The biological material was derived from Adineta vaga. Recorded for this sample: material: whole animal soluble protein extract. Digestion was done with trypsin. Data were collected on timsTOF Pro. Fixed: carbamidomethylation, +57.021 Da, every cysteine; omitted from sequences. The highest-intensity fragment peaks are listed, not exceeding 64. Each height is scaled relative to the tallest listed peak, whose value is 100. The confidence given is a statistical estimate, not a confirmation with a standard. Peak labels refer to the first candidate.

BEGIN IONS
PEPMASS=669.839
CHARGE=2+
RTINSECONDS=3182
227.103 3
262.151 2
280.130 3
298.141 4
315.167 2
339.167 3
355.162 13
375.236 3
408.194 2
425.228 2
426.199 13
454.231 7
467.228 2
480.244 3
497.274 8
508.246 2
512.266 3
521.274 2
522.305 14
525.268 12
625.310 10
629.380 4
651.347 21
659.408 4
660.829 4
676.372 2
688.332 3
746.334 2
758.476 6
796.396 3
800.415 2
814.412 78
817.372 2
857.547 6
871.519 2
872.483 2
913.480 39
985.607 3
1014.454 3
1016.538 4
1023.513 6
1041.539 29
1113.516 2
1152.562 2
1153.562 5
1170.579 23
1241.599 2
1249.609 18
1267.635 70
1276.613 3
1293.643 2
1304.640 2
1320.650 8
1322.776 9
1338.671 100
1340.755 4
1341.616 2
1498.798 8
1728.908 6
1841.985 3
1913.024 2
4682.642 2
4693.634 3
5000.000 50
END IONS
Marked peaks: 1338.671 precursor, 814.412 y6, 1267.635 y10, 913.480 y7, 1041.539 y8, 1170.579 y9, 651.347 y5, 522.305 y4, 355.162 PEQ internal, 426.199 b4, 525.268 b5, 625.310 y10-H2O++, 497.274 a5, 454.231 PEQV internal, 1153.562 y9-NH3, 660.829 precursor-H2O++, 298.141 b3, 688.332 b6, 796.396 y6-H2O, 375.236 y3, 512.266 y8-H2O++, 227.103 PE internal, 280.130 b3-H2O, 521.274 y8++, 508.246 b5-NH3, 1152.562 y9-H2O, 817.372 b7, 262.151 y2, 746.334 PEQVYE internal
Sequence: APEQVYEFISR
Conf.: very strong
Modified residues: none
Elemental formula: C61H91N15O19
Neutral mass: 1337.663 Da